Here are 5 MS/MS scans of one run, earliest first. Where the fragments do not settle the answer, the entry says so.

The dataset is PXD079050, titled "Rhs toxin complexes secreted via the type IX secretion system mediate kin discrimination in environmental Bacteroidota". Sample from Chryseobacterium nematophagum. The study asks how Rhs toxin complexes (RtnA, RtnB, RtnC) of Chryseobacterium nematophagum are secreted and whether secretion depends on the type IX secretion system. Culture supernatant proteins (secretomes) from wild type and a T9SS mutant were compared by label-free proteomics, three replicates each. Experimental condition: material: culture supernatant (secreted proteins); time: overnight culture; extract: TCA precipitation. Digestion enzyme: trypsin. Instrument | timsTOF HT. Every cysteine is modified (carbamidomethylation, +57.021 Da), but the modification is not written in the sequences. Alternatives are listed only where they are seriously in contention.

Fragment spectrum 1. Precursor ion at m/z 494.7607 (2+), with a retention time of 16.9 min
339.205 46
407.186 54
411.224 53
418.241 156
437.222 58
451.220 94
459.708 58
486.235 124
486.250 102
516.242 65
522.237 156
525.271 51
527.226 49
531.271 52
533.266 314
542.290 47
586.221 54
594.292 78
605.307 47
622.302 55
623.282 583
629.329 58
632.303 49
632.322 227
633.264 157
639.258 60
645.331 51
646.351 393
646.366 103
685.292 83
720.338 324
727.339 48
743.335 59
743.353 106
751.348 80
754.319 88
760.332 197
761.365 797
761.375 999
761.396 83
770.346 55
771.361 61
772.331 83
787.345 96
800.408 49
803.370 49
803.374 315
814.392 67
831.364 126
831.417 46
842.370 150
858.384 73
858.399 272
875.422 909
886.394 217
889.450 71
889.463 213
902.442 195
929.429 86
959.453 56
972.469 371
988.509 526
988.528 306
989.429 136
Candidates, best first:
1. LNDIDKDR, 99%
Formula: C40H69N13O16
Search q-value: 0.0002
Annotation: 418.241: y3 | 516.242: y4-NH3 | 533.266: y4 | 629.329: y5-NH3 | 646.351: y5 | 761.375: y6 | 814.392: b7 | 858.399: y7-NH3 | 875.422: y7 | 988.509: parent

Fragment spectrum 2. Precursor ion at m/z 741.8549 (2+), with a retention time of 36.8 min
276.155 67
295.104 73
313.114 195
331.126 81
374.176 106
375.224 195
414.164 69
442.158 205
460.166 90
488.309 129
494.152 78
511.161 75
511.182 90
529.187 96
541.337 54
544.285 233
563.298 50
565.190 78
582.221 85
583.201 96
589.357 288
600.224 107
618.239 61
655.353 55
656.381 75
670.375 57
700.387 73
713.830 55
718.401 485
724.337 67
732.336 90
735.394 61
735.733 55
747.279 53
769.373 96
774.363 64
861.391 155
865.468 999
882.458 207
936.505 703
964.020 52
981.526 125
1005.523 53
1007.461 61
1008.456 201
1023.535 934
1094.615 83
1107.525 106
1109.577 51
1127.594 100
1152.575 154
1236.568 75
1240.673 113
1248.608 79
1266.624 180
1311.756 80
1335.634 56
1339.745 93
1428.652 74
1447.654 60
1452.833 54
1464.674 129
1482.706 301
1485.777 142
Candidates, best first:
1. ESNESAFETIVEK, 99%
Formula: C63H99N15O26
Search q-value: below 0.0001
From protein: Hemin-degrading factor (D1632_13115, A0A3M7L732)
Annotation: 276.155: y2 | 313.114: b3-H2O | 331.126: b3 | 375.224: y3 | 442.158: b4-H2O | 460.166: b4 | 488.309: y4 | 529.187: b5-H2O | 589.357: y5 | 600.224: b6-H2O | 618.239: b6 | 700.387: y6-H2O | 718.401: y6 | 865.468: y7 | 936.505: y8 | 1005.523: y9-H2O | 1023.535: y9 | 1152.575: y10 | 1248.608: y11-H2O | 1266.624: y11 | 1335.634: y12-H2O | 1482.706: parent

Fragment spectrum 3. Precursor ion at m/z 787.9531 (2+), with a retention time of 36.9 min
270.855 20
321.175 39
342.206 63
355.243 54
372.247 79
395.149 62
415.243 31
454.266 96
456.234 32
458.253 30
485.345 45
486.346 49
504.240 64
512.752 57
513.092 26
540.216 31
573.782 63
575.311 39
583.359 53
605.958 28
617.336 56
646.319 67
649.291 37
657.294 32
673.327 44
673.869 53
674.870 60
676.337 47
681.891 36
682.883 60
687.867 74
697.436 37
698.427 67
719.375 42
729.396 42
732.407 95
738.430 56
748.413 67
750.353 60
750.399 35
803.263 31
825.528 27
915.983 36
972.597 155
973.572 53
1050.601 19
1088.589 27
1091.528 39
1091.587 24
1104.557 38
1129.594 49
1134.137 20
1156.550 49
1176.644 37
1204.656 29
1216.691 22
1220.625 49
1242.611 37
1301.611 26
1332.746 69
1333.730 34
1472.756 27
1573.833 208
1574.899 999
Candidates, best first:
1. VLENFFKPDIKPK, 90%
Formula: C76H119N17O19
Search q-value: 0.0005
From protein: 2-succinyl-5-enolpyruvyl-6-hydroxy-3-cyclohexene-1-carboxylate synthase (menD, A0A3M7TC52)
Annotation: 342.206: b3 | 355.243: y3-NH3 | 485.345: y4 | 583.359: y5-NH3 | 681.891: y11(2+) | 697.436: y6 | 738.430: y12(2+) | 750.399: b6 | 825.528: y7 | 972.597: y8 | 1216.691: y10-NH3

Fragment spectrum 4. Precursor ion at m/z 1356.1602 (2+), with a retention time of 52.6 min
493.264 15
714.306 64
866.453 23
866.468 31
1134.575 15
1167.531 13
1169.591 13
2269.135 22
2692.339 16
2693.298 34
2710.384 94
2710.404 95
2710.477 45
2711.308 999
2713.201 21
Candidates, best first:
1. DGDGVAQAPINELDFTTTPIYSTGTK, 60%
Annotation: 493.264: y5 | 714.306: b8 | 866.468: y8 | 1134.575: y21(2+) | 1167.531: b12 | 2711.308: parent

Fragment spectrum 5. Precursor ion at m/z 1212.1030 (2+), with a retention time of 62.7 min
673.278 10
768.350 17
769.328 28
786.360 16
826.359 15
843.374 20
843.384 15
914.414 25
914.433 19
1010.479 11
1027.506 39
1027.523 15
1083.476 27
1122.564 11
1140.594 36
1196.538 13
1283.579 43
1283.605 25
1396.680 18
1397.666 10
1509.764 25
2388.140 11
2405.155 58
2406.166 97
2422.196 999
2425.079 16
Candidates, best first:
1. VNEDNTLGAIISLNCETDFVAK, 90%
Formula: C103H167N27O38S
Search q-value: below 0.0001
From protein: Elongation factor Ts (tsf, A0A3M7L7Q4)
Annotation: 673.278: b6 | 768.350: b7-H2O | 769.328: b7-NH3 | 786.360: b7 | 826.359: b8-NH3 | 843.384: b8 | 914.414: b9 | 1010.479: b10-NH3 | 1027.506: b10 | 1083.476: y9 | 1140.594: b11 | 1283.605: y11 | 1396.680: y12 | 1509.764: y13